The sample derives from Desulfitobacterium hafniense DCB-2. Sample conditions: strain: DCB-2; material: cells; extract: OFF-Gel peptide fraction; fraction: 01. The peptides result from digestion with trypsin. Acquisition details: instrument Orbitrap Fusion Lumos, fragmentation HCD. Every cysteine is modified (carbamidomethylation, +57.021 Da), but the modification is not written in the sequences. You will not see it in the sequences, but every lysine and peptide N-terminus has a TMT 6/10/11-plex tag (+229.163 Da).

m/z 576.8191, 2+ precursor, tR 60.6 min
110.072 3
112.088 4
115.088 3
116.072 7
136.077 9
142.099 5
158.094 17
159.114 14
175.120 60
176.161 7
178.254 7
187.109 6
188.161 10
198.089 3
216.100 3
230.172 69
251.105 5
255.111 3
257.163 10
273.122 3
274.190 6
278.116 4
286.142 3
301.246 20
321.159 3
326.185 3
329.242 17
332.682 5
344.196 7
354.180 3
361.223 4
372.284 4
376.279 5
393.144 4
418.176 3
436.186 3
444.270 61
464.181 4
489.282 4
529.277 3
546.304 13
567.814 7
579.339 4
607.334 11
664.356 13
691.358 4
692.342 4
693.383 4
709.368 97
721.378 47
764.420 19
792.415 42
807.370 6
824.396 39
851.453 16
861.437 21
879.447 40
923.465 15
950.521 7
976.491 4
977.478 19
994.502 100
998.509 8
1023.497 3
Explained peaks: y1 +R 175.120 | y2 +V 274.190 | y3 +S 361.223 | y5 +GA 489.282 | y6 +G 546.304 | y7 +Y 709.368 | y8 +D 824.396 | b1 +V 329.242 | b2 +D 444.270 | b3 +Y 607.334 | b4 +G 664.356 | b5 +G 721.378 | b6 +A 792.415 | b7 +S 879.447 | y1-NH3 158.094 | y2-NH3 257.163 | y3-NH3 344.196 | y6-NH3 529.277 | y7-H2O 691.358 | y7-NH3 692.342 | y8-NH3 807.370 | b7-H2O 861.437 | a1 301.246 | a3 579.339 | a5 693.383 | a6 764.420 | a7 851.453 | parent-H2O(2+) 567.814 | internal SV-CO 159.114 | internal SV 187.109 | internal GAS-H2O 198.089 | internal GAS 216.100 | internal GGAS 273.122 | internal YGG 278.116 | internal DYGG 393.144 | imm R-NH3 112.088 | imm Y 136.077 | intact tag 230.172
Peptide: VDYGGASVR
Probability: 99%
Other possibilities: n/a
Mods: only the fixed ones
Molecular formula: C47[13C]4H82N13[15N]O16
Theoretical neutral mass: 1151.6138 Da
Precursor mass error: +8.6 ppm
Explained intensity: 75%
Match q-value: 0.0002